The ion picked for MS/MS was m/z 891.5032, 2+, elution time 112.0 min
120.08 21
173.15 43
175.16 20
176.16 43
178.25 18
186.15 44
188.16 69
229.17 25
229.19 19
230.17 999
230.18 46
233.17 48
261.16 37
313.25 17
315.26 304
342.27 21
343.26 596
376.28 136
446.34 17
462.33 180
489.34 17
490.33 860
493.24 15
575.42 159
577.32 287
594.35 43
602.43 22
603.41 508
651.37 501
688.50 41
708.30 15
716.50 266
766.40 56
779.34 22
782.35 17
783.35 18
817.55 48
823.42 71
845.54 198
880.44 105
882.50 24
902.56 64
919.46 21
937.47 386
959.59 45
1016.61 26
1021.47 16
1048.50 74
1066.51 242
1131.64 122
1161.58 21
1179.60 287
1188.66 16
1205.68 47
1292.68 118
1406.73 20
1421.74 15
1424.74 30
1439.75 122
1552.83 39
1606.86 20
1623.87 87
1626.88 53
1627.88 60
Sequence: [+229.1629]-LFILEGGGDGW[+31.9898]K[+229.1629]
Match confidence: probable, 90%
Alternatives: none
PTMs: a TMT 6/10/11-plex tag on the N-terminus, dioxidation on W11 and a TMT 6/10/11-plex tag on K12
Chemical formula: C77[13C]8H130N16[15N]2O23
Explained intensity: 89%
From protein: Rhodanese domain protein (Dhaf_3866, B8FS94)
Measured neutral mass: 1780.992 Da
Residues whose order the peaks leave open: none
Fragment assignments:
120.08 21 imm. F
173.15 43 ?
175.16 20 ?
176.16 43 ?
178.25 18 ?
186.15 44 ?
188.16 69 ?
229.17 25 ?
229.19 19 ?
230.17 999 tag ion
230.18 46 ?
233.17 48 int FI-CO
261.16 37 int FI
313.25 17 ?
315.26 304 a1
342.27 21 ?
343.26 596 b1
376.28 136 y1
446.34 17 ?
462.33 180 a2
489.34 17 ?
490.33 860 b2
493.24 15 ?
575.42 159 a3
577.32 287 y2-NH3
594.35 43 y2
602.43 22 ?
603.41 508 b3
651.37 501 y3
688.50 41 a4
708.30 15 ?
716.50 266 b4
766.40 56 y4
779.34 22 ?
782.35 17 ?
783.35 18 ?
817.55 48 a5
823.42 71 y5
845.54 198 b5
880.44 105 y6
882.50 24 prec-H2O^2+
902.56 64 b6
919.46 21 y7-H2O
937.47 386 y7
959.59 45 b7
1016.61 26 b8
1021.47 16 ?
1048.50 74 y8-H2O
1066.51 242 y8
1131.64 122 b9
1161.58 21 y9-H2O
1179.60 287 y9
1188.66 16 b10
1205.68 47 ?
1292.68 118 y10
1406.73 20 b11
1421.74 15 y11-H2O
1424.74 30 ?
1439.75 122 y11
1552.83 39 ?
1606.86 20 ?
1623.87 87 ?
1626.88 53 ?
1627.88 60 ?

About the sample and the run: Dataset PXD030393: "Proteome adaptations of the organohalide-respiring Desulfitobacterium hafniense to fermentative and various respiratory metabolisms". Sample source (organism): Desulfitobacterium hafniense DCB-2. Sample details: strain: DCB-2; material: cells; extract: OFF-Gel peptide fraction; fraction: 02. Protease: trypsin. Tandem mass spectra were obtained on Orbitrap Fusion Lumos by means of HCD fragmentation.